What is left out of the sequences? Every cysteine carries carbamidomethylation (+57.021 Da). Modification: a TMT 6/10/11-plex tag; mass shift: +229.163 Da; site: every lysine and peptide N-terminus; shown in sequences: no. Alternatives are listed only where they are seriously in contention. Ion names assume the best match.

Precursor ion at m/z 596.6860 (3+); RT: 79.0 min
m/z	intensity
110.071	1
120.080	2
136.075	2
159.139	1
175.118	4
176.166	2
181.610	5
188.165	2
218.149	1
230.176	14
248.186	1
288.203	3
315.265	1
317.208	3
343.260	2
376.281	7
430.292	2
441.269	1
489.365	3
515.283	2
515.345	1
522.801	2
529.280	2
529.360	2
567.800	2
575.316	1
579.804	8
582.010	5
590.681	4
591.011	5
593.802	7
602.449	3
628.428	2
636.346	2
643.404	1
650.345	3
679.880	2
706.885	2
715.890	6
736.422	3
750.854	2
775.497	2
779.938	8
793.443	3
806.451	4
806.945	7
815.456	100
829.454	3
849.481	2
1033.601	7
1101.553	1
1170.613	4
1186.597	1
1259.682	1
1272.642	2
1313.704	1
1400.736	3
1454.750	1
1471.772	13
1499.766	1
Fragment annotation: [(376.281, "y1"), (489.365, "y2"), (602.449, "y3"), (441.269, "y5^2"), (522.801, "y6^2"), (1259.682, "y8"), (679.880, "y9^2"), (736.422, "y10^2"), (317.208, "b1"), (430.292, "b2"), (529.360, "b3"), (643.404, "b4"), (1186.597, "b8"), (590.681, "p-18^3"), (591.011, "p-17^3"), (136.075, "immonium Y")]
Potential peptides:
1. SLVNTYQEILK with a sodium ion in place of a proton (+21.982 Da) (unlocalised) | 40%
Precursor neutral mass: 1787.036 Da

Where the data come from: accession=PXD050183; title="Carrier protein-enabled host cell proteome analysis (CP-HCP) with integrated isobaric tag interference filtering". Taxonomy: Escherichia coli. Recorded for this sample: strain: DH5-alpha; material: cell lysate digest; medium: LB broth. The digestion used trypsin. Setup: Orbitrap Fusion, HCD.